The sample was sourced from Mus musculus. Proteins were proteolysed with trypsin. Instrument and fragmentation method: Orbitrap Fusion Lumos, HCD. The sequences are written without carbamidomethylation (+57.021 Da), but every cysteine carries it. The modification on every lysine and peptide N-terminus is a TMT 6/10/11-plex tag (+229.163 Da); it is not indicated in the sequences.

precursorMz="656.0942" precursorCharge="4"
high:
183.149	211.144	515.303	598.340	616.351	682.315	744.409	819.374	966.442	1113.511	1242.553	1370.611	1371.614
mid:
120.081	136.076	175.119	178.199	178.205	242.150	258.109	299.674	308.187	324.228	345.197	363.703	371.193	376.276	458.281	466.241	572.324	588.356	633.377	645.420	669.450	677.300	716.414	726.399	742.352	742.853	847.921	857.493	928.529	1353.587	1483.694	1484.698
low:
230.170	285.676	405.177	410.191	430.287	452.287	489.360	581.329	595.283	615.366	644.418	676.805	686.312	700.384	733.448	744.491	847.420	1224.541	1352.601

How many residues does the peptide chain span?
Peptide length = 20 residues.

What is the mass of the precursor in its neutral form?
2620.348 Da, calculated as (m/z − 1.00728) × 4.

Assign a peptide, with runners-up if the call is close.
  DLGTQLAPIIQEFFHSEQYR 0.99

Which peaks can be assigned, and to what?
F immonium 120.08, Y immonium 136.08, y1 175.12, int PI-CO 183.15, int PI 211.14, intact tag 230.17, int QL 242.15, int QE 258.11, int PII 324.23, b1 345.20, int IQE 371.19, int QEF 405.18, y6 2+ 410.19, a2 430.29, int PIIQ 452.29, b2 458.28, y3 466.24, b3 515.30, int PIIQE 581.33, a4 588.36, y4 595.28, b4-H2O 598.34, b4 616.35, y10-H2O 2+ 676.81, y10-NH3 2+ 677.30, y5 682.32, a5 716.41, b5-H2O 726.40, y11 2+ 742.35, y11 2+ isotope 742.85, b5 744.41, y6 819.37, y13 2+ 847.42, b6 857.49, b7 928.53, y7 966.44, y8 1113.51, y9-H2O 1224.54, y9 1242.55, y10-H2O 1352.60, y10-NH3 1353.59, y10 1370.61, y10 isotope 1371.61, y11 1483.69, y11 isotope 1484.70

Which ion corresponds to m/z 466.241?
For m/z 466.241, the assignment is y3: the last 3 residues (QYR), charge 1+.

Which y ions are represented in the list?
y1, y3, y4, y5, y6, y7, y8, y9, y10, y11 and y13.

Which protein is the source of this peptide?
3-hydroxyanthranilate 3,4-dioxygenase (Haao, Q78JT3), residues 136 to 155.

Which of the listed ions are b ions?
b1, b2, b3, b4, b5, b6 and b7.